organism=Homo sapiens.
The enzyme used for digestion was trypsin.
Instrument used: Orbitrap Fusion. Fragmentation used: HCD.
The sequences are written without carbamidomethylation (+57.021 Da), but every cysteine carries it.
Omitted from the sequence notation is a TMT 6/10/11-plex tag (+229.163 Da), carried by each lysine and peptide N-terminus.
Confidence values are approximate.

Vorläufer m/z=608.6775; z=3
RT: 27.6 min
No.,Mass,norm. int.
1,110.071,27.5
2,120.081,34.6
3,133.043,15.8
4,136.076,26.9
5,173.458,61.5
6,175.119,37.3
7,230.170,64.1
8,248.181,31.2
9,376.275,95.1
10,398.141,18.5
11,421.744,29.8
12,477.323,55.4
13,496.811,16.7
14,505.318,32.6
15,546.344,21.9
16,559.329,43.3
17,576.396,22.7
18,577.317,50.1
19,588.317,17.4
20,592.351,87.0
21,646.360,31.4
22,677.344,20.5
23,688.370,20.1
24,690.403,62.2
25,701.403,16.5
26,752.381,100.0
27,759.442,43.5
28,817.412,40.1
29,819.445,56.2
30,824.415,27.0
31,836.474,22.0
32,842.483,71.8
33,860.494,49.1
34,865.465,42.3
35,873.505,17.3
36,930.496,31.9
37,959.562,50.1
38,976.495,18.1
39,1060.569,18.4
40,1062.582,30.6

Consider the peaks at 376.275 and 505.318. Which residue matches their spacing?
Difference 129.043, in line with glutamate (E) (residue mass 129.043).

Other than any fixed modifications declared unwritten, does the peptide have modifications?
Yes, it bears deamidation on N3.

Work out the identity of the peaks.
376.275: y1
505.318: y2
592.351: y3
752.381: y4
865.465: y5
559.329: b3
646.360: b4
759.442: b5
860.494: b6
959.562: b7
842.483: b6-H2O
133.043: imm(C(cam))
230.170: whole tag

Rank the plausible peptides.
ITN(deam)SLTVLCSEK
Assignment confidence: very strong

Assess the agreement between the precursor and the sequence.
The mass error is -0.5 ppm, as the calculated m/z is 608.6778.

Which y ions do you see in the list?
y1, y2, y3, y4 and y5.

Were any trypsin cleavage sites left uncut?
Zero missed sites.

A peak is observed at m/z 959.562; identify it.
m/z 959.562: b7, the first 7 residues (ITNSLTV), charge 1+.